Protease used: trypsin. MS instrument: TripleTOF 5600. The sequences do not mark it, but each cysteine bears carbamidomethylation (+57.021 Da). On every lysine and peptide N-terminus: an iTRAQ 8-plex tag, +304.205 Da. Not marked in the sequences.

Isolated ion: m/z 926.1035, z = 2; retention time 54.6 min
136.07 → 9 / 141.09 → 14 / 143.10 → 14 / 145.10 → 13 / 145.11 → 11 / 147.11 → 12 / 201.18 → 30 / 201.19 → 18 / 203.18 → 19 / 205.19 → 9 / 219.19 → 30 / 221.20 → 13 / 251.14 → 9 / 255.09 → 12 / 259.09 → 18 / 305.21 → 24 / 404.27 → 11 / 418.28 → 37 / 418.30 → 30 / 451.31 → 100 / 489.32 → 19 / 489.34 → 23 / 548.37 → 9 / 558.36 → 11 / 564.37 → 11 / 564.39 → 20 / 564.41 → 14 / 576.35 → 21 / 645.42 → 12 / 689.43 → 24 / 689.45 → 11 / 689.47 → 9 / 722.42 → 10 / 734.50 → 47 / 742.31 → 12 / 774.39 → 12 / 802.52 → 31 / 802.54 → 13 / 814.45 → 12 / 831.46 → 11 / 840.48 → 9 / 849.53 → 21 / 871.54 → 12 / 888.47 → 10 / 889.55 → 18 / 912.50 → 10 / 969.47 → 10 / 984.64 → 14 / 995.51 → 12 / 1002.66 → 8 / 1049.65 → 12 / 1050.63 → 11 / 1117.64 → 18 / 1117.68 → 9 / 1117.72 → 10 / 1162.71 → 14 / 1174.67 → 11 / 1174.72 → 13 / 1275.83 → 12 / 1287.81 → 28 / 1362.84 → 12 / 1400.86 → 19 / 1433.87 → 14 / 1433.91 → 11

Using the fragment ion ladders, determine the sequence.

The precursor at m/z 926.1035 with charge 2+ has a neutral mass of 1850.192 Da.

y ladder as read from the C-terminus, with water plus a proton (19.018) as the base:
y1 451.31: +432.29 = K(+304.21)
y2 564.39: +113.08 = L/I
y4 734.50: +170.11 = maybe A + V, or G + L/I; order not shown
y5 849.53: +115.03 = D
y7 1049.65: +200.12 = maybe L/I + S, or T + V; order not shown
y9 1275.83: +226.18 = possibly L/I + L/I
y11 1433.91: +158.08 = maybe A + S, or G + T; order not shown
What remains between the final y ion and the whole peptide (MH+)? 417.29 = L/I with the terminal +304.21

The b series is read from the N-terminus and starts from a proton (1.007):
b1 418.30: +417.29 = L/I with the terminal +304.21
b? 689.45: +271.15 = an unresolved gap
b? 802.54: +113.09 = L/I
b? 1002.66: +200.12 = maybe L/I + S, or T + V; order not shown
b? 1117.68: +115.02 = D
b? 1174.72: +57.04 = G
b? 1287.81: +113.09 = L/I
From: last b ion; to: whole peptide (MH+ - H2O); difference: 545.38 = maybe K(+304.21) + L/I; order not shown

Between the cleavages of b 689.45 and y 1275.83, by the precursor mass: 113.07 = L/I

Together the steps give L[158.08]LL[200.12]DGLLK, with each open stretch written as its mass. L stands for leucine or isoleucine, which have the same mass.

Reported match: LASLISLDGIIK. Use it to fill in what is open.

- AS: calculated 158.069, observed 158.08
- SL: calculated 200.116, observed 200.12
Calculated mass 1850.170 Da; observed 1850.192 Da.

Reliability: almost certain
Fragment assignments: [(418.30, "b1"), (451.31, "y1"), (548.37, "a3"), (558.36, "b3-18"), (564.39, "y2"), (689.45, "b4"), (734.50, "y4"), (802.54, "b5"), (849.53, "y5"), (871.54, "b6-18"), (889.55, "b6"), (984.64, "b7-18"), (1002.66, "b7"), (1049.65, "y7"), (1117.68, "b8"), (1174.72, "b9"), (1275.83, "y9"), (1287.81, "b10"), (1362.84, "y10"), (1400.86, "b11"), (1433.91, "y11")]